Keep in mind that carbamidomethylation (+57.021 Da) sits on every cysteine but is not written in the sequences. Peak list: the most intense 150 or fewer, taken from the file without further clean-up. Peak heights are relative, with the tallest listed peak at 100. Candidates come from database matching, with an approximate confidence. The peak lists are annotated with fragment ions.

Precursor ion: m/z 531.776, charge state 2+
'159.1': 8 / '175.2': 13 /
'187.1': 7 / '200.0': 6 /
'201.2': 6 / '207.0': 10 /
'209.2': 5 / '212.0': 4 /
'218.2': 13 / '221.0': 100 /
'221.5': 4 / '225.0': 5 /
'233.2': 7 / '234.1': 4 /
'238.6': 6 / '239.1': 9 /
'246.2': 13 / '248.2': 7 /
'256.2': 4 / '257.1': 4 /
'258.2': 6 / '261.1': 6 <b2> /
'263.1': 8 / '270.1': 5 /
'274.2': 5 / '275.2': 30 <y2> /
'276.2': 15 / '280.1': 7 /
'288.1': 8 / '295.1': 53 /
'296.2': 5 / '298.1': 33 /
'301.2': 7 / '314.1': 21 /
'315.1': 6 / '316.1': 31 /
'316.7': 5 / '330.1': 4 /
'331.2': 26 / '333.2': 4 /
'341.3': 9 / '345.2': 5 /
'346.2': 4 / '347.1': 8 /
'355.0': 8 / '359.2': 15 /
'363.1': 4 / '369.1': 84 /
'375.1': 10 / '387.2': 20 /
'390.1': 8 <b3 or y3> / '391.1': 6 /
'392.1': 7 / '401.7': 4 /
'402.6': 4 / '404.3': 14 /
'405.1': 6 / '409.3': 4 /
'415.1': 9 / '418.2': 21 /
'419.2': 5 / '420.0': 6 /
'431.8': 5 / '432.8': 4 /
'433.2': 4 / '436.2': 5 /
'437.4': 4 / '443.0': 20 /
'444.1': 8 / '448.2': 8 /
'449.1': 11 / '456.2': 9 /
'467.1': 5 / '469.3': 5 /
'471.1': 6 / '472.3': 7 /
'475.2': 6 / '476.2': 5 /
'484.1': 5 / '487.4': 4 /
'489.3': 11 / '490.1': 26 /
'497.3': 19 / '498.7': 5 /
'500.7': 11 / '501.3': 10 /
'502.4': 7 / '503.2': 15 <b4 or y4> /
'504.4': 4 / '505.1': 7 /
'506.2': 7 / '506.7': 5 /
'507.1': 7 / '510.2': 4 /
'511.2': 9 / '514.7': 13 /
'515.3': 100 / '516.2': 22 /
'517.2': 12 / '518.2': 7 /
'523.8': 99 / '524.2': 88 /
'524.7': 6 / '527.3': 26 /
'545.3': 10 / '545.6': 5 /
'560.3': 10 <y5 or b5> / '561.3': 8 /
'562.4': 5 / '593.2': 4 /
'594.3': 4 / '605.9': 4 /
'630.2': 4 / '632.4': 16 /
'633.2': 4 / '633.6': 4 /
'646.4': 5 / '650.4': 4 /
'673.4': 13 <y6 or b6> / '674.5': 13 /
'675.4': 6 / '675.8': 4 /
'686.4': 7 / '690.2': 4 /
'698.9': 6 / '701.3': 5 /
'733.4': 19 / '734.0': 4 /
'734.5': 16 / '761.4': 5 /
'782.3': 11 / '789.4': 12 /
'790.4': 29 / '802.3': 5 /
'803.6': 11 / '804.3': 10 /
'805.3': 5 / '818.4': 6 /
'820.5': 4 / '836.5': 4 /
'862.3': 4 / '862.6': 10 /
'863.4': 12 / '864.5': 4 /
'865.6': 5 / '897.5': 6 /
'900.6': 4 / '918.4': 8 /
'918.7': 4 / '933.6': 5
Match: MEELGLDKK
Posterior probability: 90%
Competing matches: nothing close
Elemental formula: C45H79N11O16S | Theoretical neutral mass: 1061.5427 Da | Share of listed intensity explained: 5% | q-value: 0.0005 | Source protein: asparagine--tRNA ligase (AB1Y20_001835, A0AB34KAM8) | Position in protein: 581-589

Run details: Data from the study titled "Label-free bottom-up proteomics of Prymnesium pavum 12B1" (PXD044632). The sample derives from Prymnesium parvum. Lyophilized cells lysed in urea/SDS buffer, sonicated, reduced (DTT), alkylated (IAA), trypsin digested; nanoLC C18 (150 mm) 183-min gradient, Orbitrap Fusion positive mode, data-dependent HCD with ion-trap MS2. Sample conditions: strain: 12B1; material: lyophilized cell pellet; extract: tryptic peptides (urea/SDS lysate). Cleaved with trypsin. Fragmentation was carried out by CID, with Orbitrap Fusion as the instrument. Expect fragment mass errors of up to 0.5 m/z.